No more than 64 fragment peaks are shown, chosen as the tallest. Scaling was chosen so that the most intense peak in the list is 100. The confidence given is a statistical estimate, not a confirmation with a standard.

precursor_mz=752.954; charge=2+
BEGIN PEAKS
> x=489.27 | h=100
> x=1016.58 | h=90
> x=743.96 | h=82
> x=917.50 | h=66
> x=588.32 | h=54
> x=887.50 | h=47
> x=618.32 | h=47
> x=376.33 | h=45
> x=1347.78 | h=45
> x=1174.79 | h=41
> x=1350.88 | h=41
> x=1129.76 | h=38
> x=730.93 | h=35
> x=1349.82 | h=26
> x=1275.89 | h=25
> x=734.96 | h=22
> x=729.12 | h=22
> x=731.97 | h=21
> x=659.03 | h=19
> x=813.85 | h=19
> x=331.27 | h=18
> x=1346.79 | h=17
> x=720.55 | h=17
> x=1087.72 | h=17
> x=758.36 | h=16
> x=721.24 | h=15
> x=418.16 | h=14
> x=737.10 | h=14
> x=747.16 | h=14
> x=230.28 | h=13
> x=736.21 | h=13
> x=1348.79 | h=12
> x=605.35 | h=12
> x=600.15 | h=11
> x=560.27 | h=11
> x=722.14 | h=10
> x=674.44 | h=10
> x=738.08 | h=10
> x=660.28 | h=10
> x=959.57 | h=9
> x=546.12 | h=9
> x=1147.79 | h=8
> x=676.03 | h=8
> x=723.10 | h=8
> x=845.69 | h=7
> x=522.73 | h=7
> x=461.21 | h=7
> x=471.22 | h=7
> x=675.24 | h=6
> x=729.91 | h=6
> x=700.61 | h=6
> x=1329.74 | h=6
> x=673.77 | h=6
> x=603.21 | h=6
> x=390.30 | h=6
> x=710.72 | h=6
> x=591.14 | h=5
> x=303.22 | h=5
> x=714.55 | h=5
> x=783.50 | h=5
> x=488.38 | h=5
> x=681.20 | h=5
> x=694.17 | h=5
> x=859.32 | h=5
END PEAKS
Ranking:
1. [+229.1629]-TSAVK[+42.0106]EELK[+229.1629] (prob. 0.99)
Chemical formula: C61[13C]8H119N13[15N]2O21 | Calculated mass: 1503.8914 Da | Bond coverage: 7 of 8 | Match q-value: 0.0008 | From protein: Bromodomain and PHD finger-containing protein 3 (BRPF3, Q9ULD4) | Measured neutral mass: 1503.893 Da | Order not shown by the fragments: E7-L8
Peaks accounted for:
303.22  a1
331.27  b1
376.33  y1
390.30  a2
418.16  b2
461.21  a3
471.22  b3-H2O
489.27  y2 or b3
588.32  b4
618.32  y3
743.96  prec-H2O++
758.36  b5
887.50  b6
917.50  y5
1016.58  y6
1087.72  y7
1129.76  b8
1174.79  y8

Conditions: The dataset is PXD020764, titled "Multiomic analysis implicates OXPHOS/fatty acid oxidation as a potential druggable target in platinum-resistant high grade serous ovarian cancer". Source species: Homo sapiens. Sample conditions: material: cells; health: high grade serous ovarian cancer; extract: acetyl-lysine peptide enrichment (acetylome); multiplexed conditions: cell line pairs (platinum-sensitive and resistant), carboplatin 8 h, 24 h or vehicle, plus bridge channel. The digesting enzyme was trypsin. These are CID spectra acquired on Orbitrap Fusion. Expect fragment mass errors of up to 0.5 m/z.